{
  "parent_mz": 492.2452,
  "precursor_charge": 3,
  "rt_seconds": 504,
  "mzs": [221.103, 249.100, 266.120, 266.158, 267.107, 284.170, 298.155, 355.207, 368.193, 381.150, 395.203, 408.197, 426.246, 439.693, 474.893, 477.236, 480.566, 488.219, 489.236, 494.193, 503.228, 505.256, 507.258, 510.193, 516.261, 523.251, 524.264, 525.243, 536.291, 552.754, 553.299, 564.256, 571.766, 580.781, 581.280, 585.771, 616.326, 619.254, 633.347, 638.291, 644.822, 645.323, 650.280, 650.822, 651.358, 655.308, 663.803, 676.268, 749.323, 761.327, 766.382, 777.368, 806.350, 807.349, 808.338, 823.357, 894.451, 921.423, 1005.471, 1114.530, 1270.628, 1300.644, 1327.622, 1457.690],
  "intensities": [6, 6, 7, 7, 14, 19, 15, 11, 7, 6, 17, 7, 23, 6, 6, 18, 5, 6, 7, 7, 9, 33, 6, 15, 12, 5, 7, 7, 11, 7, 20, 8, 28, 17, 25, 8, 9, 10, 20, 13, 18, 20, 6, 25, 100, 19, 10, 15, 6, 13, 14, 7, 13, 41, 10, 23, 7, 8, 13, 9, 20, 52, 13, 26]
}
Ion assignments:
* 284.170 = y2 +HK
* 355.207 = y3 +A
* 426.246 = y4 +A
* 651.358 = y6 +PQ
* 766.382 = y7 +D
* 894.451 = y8 +Q
* 516.261 = y9^2 +H
* 580.781 = y10^2 +E
* 644.822 = y11^2 +K
* 581.280 = b4
* 921.423 = b7 +QDP
* 525.243 = b8^2 +Q
* 507.258 = y9-H2O^2
* 571.766 = y10-H2O^2
* 1270.628 = y11-H2O
* 298.155 = b2-NH3
* 564.256 = b4-NH3
* 806.350 = b6-H2O
* 807.349 = b6-NH3
* 249.100 = int(EH-H2O)
* 267.107 = int(EH)
* 368.193 = int(PQAA)
* 381.150 = int(HQD)
* 395.203 = int(KEH)
* 408.197 = int(QAAH)
* 510.193 = int(EHQD)
* 645.323 = y11^2+i
Best hit: WKEHQDPQAAHK, 0.99
Mods: none
Theoretical neutral mass: 1473.7113 Da
Mass error: +1.7 ppm
Backbone bonds with an ion: 10 of 11
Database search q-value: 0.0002
Organism: Caulobacter vibrioides
Observed mass: 1473.714 Da

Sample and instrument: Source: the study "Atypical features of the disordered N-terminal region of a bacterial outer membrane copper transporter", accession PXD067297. The material is from Caulobacter vibrioides NA1000. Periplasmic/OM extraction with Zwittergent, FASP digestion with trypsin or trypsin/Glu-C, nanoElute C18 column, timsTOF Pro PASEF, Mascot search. Experimental condition: strain: NA1000; medium: PYE. Digestion of the proteins employed trypsin. Spectrometer: timsTOF Pro.